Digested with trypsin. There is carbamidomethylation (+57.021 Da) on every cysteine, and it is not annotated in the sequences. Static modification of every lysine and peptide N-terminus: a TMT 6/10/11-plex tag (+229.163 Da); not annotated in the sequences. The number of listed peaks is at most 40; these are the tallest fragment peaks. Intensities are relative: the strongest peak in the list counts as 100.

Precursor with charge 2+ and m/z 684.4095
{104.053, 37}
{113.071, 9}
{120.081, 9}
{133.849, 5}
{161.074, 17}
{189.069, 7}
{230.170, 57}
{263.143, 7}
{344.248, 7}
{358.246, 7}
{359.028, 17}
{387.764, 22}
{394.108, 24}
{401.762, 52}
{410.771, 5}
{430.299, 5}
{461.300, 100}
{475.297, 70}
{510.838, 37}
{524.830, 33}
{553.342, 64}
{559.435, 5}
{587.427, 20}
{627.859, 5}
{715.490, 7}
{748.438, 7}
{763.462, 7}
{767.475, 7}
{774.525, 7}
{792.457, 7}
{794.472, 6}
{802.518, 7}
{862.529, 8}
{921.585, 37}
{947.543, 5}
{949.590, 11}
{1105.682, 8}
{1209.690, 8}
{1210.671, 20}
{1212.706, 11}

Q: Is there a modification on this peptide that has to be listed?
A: None.

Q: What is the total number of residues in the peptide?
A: 8 residues.

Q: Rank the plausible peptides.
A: KQSFVGML
Confidence: 98%

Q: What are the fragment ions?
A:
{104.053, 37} imm. M
{113.071, 9} unknown
{120.081, 9} imm. F
{133.849, 5} unknown
{161.074, 17} unknown
{189.069, 7} unknown
{230.170, 57} tag ion
{263.143, 7} y(2)
{344.248, 7} unknown
{358.246, 7} unknown
{359.028, 17} unknown
{387.764, 22} unknown
{394.108, 24} unknown
{401.762, 52} unknown
{410.771, 5} unknown
{430.299, 5} unknown
{461.300, 100} unknown
{475.297, 70} b(4) 2+
{510.838, 37} unknown
{524.830, 33} b(5) 2+
{553.342, 64} b(6) 2+
{559.435, 5} a(1)
{587.427, 20} b(1)
{627.859, 5} unknown
{715.490, 7} b(2)
{748.438, 7} unknown
{763.462, 7} unknown
{767.475, 7} unknown
{774.525, 7} a(3)
{792.457, 7} unknown
{794.472, 6} unknown
{802.518, 7} b(3)
{862.529, 8} unknown
{921.585, 37} unknown
{947.543, 5} unknown
{949.590, 11} b(4)
{1105.682, 8} b(6)
{1209.690, 8} unknown
{1210.671, 20} unknown
{1212.706, 11} unknown

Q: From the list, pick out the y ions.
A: y2.